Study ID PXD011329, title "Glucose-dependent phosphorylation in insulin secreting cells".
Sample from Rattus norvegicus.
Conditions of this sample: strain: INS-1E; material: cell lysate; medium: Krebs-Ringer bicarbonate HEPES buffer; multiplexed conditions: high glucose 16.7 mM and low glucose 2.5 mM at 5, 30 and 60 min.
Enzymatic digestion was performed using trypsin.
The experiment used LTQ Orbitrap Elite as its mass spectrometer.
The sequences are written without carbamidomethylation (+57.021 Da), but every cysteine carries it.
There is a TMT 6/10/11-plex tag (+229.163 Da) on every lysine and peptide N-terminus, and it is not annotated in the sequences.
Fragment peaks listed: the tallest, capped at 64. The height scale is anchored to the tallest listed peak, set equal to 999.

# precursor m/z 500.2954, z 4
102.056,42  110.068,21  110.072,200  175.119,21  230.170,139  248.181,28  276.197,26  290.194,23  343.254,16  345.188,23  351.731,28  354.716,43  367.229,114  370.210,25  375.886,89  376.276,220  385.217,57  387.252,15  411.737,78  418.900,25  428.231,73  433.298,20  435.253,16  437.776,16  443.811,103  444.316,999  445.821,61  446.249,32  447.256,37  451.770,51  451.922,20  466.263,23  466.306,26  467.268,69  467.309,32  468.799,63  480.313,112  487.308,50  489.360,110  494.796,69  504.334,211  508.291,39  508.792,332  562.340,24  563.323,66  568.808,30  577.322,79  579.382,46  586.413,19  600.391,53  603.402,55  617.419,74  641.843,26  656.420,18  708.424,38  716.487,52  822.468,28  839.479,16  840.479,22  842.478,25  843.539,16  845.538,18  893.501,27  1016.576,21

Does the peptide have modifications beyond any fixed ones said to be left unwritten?
No, there is none to report.

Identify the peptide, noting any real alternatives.
KDAENHEVQLK
Confidence: near certain

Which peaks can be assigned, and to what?
508.792 = b(5)++, 376.276 = y(1), 110.072 = immonium H, 230.170 = intact tag, 489.360 = y(2), 577.322 = b(6)++, 617.419 = y(3), 428.231 = b(7)+++, 385.217 = b(6)+++, 600.391 = y(3)-NH3, 716.487 = y(4), 451.770 = b(4)++, 102.056 = immonium E, 568.808 = b(6)-NH3++, 351.731 = b(2)++, 641.843 = b(7)++, 1016.576 = b(5), 845.538 = y(5), 387.252 = b(3)++

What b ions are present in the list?
b2, b3, b4, b5, b6 and b7.

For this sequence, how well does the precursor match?
The error is +0.5 ppm relative to the theoretical m/z of 500.2951.

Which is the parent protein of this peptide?
Nuclear migration protein nudC (Nudc, Q63525), residues 123 to 133.